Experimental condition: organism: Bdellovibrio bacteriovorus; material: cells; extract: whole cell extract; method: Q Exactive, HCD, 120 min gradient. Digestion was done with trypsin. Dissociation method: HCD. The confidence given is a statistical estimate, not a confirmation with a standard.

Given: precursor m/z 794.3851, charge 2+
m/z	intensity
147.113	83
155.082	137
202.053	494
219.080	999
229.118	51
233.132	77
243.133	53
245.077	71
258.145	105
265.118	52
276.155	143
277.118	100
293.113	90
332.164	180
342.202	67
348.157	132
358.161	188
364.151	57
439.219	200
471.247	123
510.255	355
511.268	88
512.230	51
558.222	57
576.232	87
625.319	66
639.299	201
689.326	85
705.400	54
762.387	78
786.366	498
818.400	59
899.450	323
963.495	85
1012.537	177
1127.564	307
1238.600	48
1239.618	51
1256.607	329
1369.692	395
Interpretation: AM(ox)IEDLIFEAYEK
How sure: very high, 99%
Modifications: oxidation on M2; Molecular formula: C72H110N14O24S; Monoisotopic mass: 1586.7538 Da; Explained intensity: 85%; Bonds covered: 11 of 12; From protein: Putative septation protein SpoVG (spoVG, Q6MJH6); Protein positions: 69-81; Protein's organism: Bdellovibrio bacteriovorus; Observed mass: 1586.756 Da; Order taken from the database: A1-M2
Ions assigned:
147.113	83	y1
155.082	137	b2-CH4SO
202.053	494	none
219.080	999	b2
229.118	51	internal DL
233.132	77	none
243.133	53	internal IE
245.077	71	internal ED
258.145	105	y2-H2O
265.118	52	internal YE-CO
276.155	143	y2
277.118	100	internal FE
293.113	90	internal YE
332.164	180	b3
342.202	67	internal DLI
348.157	132	internal FEA
358.161	188	internal IED
364.151	57	internal EAY
439.219	200	y3
471.247	123	internal IEDL
510.255	355	y4
511.268	88	none
512.230	51	none
558.222	57	b5-H2O
576.232	87	b5
625.319	66	b6-CH4SO
639.299	201	y5
689.326	85	none
705.400	54	none
762.387	78	p-CH4SO^2
786.366	498	y6
818.400	59	none
899.450	323	y7
963.495	85	none
1012.537	177	y8
1127.564	307	y9
1238.600	48	y10-H2O
1239.618	51	none
1256.607	329	y10
1369.692	395	y11